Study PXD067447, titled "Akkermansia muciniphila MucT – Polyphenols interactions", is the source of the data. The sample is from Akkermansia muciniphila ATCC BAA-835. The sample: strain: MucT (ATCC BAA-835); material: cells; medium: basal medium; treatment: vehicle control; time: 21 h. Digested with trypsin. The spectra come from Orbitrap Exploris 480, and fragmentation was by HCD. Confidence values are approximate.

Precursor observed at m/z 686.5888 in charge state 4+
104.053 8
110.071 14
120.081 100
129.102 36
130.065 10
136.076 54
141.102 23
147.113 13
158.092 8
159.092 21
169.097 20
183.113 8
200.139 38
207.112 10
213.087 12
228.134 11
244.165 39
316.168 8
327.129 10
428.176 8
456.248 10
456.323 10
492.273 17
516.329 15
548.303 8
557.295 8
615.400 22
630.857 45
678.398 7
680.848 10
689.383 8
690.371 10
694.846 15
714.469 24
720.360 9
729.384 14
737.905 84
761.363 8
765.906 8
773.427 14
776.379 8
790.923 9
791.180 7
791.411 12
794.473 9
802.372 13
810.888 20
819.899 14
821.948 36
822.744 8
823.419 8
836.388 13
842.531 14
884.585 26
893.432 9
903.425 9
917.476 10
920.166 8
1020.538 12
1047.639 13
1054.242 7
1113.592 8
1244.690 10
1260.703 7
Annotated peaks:
147.113  y1 +K
244.165  y2 +P
456.248  y4 +PD
557.295  y5 +T
802.372  y7 +NM
903.425  y8 +T
761.363  y20+++
228.134  b2 +NL
129.102  y1-H2O
680.848  b13-H2O++
200.139  a2
104.053  immonium M
110.071  immonium H
120.081  immonium F
136.076  immonium Y
159.092  immonium W
Leading candidate: NLSFNASGHVLHTIYWTNMTPDPK
Certainty: 90%
Runners-up: none in contention
Modifications: none
Molecular formula: C124H183N33O36S
Theoretical neutral mass: 2742.3224 Da
Precursor mass error: +1.3 ppm
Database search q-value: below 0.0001
Precursor neutral mass: 2742.326 Da
Order not shown by the fragments: N1-L2, S3-F4, N5-W16, N18-M19, P21-D22